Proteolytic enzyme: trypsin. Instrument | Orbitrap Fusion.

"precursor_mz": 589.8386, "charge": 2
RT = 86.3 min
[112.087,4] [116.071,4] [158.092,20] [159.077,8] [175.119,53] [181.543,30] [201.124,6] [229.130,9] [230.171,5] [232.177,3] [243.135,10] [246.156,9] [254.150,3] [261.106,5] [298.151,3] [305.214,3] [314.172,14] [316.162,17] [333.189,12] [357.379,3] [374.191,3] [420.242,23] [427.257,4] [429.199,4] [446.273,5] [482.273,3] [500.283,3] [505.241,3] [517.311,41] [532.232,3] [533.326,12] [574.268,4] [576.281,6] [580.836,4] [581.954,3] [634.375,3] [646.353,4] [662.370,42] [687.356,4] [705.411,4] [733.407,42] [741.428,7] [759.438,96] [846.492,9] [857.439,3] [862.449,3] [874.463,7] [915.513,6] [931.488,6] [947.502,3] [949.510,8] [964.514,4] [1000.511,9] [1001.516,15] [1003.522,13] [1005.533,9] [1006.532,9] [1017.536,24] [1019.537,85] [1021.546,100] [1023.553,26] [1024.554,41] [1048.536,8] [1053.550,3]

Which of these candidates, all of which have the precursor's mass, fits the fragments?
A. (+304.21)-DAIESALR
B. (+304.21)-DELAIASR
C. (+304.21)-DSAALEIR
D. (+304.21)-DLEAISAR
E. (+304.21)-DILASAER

Answer: D

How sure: confident, 99%
Annotation: imm(R-17) = 112.087 | y1-17 = 158.092 | SA internal = 159.077 | y1 = 175.119 | IS internal = 201.124 | y2-17 = 229.130 | LE internal = 243.135 | y2 = 246.156 | intact tag = 305.214 | LEA internal = 314.172 | y3-17 = 316.162 | y3 = 333.189 | b1 = 420.242 | LEAI internal = 427.257 | y4 = 446.273 | y5-17 = 500.283 | y5 = 517.311 | b2 = 533.326 | prec-18^2 = 580.836 | a3 = 634.375 | y6 = 646.353 | b3 = 662.370 | a4 = 705.411 | b4 = 733.407 | y7-18 = 741.428 | y7 = 759.438 | b5 = 846.492 | b6-18 = 915.513